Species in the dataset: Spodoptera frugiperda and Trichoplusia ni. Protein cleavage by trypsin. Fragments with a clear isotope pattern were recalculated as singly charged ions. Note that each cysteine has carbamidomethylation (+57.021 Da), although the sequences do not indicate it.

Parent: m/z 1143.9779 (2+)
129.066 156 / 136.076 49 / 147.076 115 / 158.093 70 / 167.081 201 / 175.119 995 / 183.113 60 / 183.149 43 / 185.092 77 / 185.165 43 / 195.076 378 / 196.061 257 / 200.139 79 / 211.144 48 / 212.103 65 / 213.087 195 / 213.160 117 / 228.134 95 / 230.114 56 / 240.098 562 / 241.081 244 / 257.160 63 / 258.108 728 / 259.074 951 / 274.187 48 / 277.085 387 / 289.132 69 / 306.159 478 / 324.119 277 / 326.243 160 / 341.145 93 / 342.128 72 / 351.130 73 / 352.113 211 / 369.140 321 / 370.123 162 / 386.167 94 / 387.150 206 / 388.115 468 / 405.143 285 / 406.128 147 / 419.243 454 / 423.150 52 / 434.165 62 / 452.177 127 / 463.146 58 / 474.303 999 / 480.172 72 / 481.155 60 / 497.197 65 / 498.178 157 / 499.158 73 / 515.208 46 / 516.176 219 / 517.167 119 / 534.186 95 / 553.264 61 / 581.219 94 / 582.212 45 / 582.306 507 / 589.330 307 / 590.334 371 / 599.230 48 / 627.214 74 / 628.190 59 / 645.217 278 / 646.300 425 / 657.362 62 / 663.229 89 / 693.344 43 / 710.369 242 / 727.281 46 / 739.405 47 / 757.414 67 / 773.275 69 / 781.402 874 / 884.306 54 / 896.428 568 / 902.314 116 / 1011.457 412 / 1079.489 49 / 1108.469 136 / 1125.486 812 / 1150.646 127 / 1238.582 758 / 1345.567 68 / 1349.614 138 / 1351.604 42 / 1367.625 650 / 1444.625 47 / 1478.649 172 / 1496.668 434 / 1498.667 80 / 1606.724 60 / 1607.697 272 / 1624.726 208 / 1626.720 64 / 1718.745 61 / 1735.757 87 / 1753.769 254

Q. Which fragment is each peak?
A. y1 +R at 175.12 | y2 +M at 306.16 | y3 +L at 419.24 | y4 +Y at 582.31 | y5 +Q at 710.37 | y6 +A at 781.40 | y7 +D at 896.43 | y8 +D at 1011.46 | y10 +LN at 1238.58 | y11 +E at 1367.63 | y12 +E at 1496.67 | y13 +Q at 1624.73 | y14 +E at 1753.77 | b2 +EM(ox) at 277.09 | b3 +E at 406.13 | b4 +Q at 534.19 | b5 +E at 663.23 | y1-17 at 158.09 | y2-17 at 289.13 | y5-17 at 693.34 | y9-17 at 1108.47 | y11-18 at 1349.61 | y12-18 at 1478.65 | y13-18 at 1606.72 | y13-17 at 1607.70 | y14-18 at 1735.76 | b2-64 at 213.09 | b2-18 at 259.07 | b3-64 at 342.13 | b3-18 at 388.12 | b4-18 at 516.18 | b5-64 at 599.23 | b5-18 at 645.22 | b6-18 at 773.28 | b7-18 at 902.31 | int LN-28 at 200.14 | int LN at 228.13 | int EQ-28 at 230.11 | int EQ-18 at 240.10 | int EQ at 258.11 | int EQE-18 at 369.14 | int QEQ at 386.17 | int EQE at 387.15 | int M(ox)EQ at 405.14 | int EQEQ at 515.21 | imm. Y at 136.08

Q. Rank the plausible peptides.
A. EM(ox)EQEQEELNDDAQYLMR
Probability correct: 99%
Other possibilities: none in contention

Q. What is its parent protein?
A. Beta-catenin-like protein 1 (SFRICE_000404, A0A2H1WDF2, Spodoptera frugiperda), residues 468 to 485; it is shared, with other genes numbering 1.

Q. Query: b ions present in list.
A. b2, b3, b4 and b5.

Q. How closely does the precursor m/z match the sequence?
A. That is an error of -0.2 ppm, since the calculated m/z is 1143.9781.